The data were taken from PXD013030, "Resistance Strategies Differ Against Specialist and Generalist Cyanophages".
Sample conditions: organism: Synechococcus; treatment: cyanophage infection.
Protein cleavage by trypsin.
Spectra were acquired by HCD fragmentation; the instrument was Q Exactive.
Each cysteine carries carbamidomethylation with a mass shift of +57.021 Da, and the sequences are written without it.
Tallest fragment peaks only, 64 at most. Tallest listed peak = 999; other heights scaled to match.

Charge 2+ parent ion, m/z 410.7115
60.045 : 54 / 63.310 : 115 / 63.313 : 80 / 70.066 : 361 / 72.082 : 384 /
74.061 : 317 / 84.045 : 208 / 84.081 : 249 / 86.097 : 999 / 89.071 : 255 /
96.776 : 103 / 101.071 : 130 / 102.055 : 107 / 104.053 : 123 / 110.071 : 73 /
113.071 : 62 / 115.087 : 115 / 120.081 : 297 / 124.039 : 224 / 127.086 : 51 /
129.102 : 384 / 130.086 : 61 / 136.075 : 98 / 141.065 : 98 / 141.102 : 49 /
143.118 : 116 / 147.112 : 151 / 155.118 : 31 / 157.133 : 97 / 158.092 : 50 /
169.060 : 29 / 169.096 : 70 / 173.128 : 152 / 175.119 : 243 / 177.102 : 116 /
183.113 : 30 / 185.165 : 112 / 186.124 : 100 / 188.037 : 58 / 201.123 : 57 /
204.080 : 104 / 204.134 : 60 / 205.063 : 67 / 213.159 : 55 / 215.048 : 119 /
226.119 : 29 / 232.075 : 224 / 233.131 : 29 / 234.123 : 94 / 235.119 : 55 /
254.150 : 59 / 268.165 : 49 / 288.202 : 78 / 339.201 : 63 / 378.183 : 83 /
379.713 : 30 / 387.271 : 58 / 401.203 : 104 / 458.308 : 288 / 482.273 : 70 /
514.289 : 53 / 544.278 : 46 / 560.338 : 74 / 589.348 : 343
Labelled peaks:
ion	m/z
y1	175.119
y2	288.202
y3	387.271
y4	458.308
y5	589.348
b2	232.075
y1-NH3	158.092
a2	204.080
imm V	72.082
imm L/I	86.097
imm M	104.053
ID: ACMAVLR
Assignment confidence: 98%
Runners-up: -
PTMs: only the fixed ones
Formula: C33H61N11O9S2
Bond coverage: 5 of 6
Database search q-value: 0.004
Precursor neutral mass: 819.408 Da
Stretches of unproven order: A1-C2